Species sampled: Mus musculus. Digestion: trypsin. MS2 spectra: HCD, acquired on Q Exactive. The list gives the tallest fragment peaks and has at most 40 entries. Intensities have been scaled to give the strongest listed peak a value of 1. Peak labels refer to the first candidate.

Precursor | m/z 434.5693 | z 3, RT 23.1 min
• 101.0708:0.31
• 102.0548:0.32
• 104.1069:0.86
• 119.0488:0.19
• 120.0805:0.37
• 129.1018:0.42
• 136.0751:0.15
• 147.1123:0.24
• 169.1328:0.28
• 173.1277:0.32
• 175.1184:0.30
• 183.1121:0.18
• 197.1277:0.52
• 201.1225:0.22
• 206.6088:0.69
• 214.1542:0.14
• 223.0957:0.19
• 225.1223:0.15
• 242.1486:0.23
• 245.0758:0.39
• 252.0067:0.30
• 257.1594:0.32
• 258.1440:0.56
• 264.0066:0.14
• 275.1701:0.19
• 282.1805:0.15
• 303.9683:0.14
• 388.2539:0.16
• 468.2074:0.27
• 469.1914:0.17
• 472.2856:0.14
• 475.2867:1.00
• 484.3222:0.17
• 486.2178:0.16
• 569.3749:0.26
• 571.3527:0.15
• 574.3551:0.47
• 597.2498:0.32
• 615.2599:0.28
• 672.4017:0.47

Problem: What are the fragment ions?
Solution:
147.1123 → y1 +K
275.1701 → y2 +Q
388.2539 → y3 +L
475.2867 → y4 +S
574.3551 → y5 +V
242.1486 → b2 +QL
486.2178 → b4 +ED
615.2599 → b5 +E
129.1018 → y1-18
257.1594 → y2-18
258.1440 → y2-17
225.1223 → b2-17
468.2074 → b4-18
469.1914 → b4-17
597.2498 → b5-18
101.0708 → a1
214.1542 → a2
102.0548 → imm. E

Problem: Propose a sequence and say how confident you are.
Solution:
* QLEDELVSLQK (firm)

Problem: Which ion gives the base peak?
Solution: The signal at m/z 475.2867 is annotated y4: the last 4 residues (SLQK), charge 1+.

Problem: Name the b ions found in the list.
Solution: b2, b4 and b5.

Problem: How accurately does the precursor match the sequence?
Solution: Calculation gives m/z 434.5698, hence an error of -1.1 ppm.